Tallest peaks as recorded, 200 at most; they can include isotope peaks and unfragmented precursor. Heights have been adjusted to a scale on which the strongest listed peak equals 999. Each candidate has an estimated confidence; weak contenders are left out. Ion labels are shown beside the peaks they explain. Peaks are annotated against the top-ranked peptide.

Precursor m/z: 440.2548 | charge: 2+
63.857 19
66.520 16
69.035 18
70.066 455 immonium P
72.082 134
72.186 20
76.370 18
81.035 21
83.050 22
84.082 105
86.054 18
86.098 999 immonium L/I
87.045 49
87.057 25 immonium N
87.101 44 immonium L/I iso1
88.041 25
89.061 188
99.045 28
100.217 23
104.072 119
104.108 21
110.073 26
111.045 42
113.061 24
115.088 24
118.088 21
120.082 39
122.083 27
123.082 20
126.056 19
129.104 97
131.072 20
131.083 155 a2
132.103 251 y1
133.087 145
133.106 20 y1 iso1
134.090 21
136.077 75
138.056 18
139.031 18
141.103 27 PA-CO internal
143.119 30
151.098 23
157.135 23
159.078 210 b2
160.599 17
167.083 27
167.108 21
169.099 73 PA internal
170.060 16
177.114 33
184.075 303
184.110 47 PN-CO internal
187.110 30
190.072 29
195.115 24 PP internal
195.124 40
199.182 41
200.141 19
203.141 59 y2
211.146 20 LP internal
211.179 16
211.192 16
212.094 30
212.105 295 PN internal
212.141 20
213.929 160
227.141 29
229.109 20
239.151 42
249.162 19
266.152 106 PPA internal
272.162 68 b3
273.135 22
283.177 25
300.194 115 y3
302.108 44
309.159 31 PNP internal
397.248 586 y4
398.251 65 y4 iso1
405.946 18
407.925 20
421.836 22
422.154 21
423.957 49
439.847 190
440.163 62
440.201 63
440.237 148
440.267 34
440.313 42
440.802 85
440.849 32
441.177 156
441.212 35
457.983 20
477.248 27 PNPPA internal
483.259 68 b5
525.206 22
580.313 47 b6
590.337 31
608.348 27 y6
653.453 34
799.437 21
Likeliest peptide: SALPNPPAL
Match confidence: confident
Formula: C40H66N10O12; Explained intensity: 51%; Backbone bonds with an ion: 6 of 8; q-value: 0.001; Source protein: Homeobox protein cut-like 1 (CUX1, P39880); Position in protein: 776-784; Taxon: Homo sapiens

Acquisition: Material from Homo sapiens was analysed. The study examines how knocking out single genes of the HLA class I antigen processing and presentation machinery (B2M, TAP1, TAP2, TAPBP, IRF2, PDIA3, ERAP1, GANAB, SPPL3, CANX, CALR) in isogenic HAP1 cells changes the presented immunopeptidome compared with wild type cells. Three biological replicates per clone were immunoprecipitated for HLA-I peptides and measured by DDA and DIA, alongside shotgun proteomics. The sample: strain: HAP1; material: cultured cells; extract: HLA class I immunopeptides (W6/32 immunoprecipitation). The peptides under study were measured in the absence of a protease digestion step. The fragmentation method was HCD, and the measurements were made on Q Exactive HF.